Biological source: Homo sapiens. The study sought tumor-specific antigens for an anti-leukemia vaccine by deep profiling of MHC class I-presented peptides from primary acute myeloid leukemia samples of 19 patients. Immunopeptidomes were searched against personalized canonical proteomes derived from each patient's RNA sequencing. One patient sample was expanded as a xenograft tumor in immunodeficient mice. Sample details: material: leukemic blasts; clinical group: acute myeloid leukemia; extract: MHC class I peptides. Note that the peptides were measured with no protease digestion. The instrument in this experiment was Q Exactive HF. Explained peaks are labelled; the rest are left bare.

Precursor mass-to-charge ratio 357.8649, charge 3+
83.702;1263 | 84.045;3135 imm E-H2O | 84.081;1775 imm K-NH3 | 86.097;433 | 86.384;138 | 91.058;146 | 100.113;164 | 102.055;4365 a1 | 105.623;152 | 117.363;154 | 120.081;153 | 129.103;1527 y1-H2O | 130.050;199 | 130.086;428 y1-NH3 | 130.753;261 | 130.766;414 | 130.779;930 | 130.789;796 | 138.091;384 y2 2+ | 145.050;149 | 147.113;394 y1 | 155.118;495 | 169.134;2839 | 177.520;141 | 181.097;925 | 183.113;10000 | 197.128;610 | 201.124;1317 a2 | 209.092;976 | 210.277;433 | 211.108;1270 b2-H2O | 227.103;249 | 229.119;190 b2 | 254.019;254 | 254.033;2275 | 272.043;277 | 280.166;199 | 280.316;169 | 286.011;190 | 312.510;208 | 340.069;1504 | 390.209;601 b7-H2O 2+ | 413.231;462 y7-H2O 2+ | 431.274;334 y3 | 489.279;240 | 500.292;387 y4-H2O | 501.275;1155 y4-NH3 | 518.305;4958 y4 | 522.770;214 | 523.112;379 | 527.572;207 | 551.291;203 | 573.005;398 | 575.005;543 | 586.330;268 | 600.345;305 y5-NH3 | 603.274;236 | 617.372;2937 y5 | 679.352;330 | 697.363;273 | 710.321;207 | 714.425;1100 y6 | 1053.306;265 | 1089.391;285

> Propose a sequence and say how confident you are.
EVEPVSRQK
Confidence: 99%